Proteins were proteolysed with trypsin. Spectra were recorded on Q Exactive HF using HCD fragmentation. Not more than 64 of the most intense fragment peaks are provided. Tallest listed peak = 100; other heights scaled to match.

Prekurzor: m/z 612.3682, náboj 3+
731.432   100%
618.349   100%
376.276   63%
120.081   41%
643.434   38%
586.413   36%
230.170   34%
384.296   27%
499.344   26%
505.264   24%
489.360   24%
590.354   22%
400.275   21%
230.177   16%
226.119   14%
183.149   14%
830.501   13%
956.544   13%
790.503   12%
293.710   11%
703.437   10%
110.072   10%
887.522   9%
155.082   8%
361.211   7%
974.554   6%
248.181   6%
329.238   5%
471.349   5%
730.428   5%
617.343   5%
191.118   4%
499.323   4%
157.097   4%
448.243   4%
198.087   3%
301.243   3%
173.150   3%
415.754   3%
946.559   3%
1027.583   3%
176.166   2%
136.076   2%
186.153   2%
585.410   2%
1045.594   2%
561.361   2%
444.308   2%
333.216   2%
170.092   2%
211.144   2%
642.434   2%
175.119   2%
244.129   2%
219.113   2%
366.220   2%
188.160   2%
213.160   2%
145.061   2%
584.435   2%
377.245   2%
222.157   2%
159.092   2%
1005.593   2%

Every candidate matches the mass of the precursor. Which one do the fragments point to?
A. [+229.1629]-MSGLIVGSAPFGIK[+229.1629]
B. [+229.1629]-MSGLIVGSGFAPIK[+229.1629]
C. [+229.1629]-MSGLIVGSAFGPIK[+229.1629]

Select C ([+229.1629]-MSGLIVGSAFGPIK[+229.1629]). Matches among the b and y ions: 13 for A, 13 for B and 16 for C.

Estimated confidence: 99%
Peak identities:
376.276 → y1
489.360 → y2
586.413 → y3
293.710 → y3^2
643.434 → y4
790.503 → y5
1005.593 → y8
361.211 → b1
448.243 → b2
505.264 → b3
618.349 → b4
731.432 → b5
830.501 → b6
887.522 → b7
974.554 → b8
1045.594 → b9
471.349 → y2-H2O
956.544 → b8-H2O
1027.583 → b9-H2O
333.216 → a1
590.354 → a4
703.437 → a5
946.559 → a8
145.061 → int(SG)
155.082 → int(GP)
157.097 → int(VG)
183.149 → int(PI-CO)
191.118 → int(AF-CO)
211.144 → int(PI)
213.160 → int(IV)
219.113 → int(AF)
226.119 → int(VGS-H2O)
244.129 → int(VGS)
120.081 → imm(F)
230.170 → whole tag